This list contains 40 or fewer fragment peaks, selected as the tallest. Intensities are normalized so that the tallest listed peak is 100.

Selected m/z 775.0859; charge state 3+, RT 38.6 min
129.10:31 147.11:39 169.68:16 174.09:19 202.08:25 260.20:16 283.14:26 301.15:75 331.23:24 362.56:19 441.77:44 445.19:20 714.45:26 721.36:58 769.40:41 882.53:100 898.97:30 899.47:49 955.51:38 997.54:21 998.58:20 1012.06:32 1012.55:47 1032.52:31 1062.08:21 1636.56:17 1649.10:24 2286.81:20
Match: NSVLLHEQGYGKDPAGLAAAAIK
P(correct): 90%
Formula: C103H167N29O32 | Calculated mass: 2322.2332 Da | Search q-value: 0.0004 | Protein match: SRP54-type proteins GTP-binding domain-containing protein (CELE_F38A1.8, G4RYA5) | Measured neutral mass: 2322.236 Da | Order taken from the database: N1-S2, H6-D13, P14-A15, G16-A20
Peaks accounted for:
882.53 → y10+
301.15 → b3+
721.36 → b13++
899.47 → y18++ 13C
1012.55 → y20++ 13C
441.77 → y10++
769.40 → prec-NH3+++
147.11 → y1+
955.51 → y19++
1012.06 → y20++
1032.52 → b21++
129.10 → y1-H2O+
898.97 → y18++
283.14 → b3-H2O+
714.45 → y8+
202.08 → b2+
331.23 → y3+
174.09 → a2+
260.20 → y2+

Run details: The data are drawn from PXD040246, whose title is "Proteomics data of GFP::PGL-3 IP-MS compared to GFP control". Organism: Caenorhabditis elegans. The sample: material: embryos; treatment: heat stress (26 °C); extract: GFP-Trap immunoprecipitation. The digestion used trypsin. Instrument: Orbitrap Exploris 480 (fragmentation by HCD).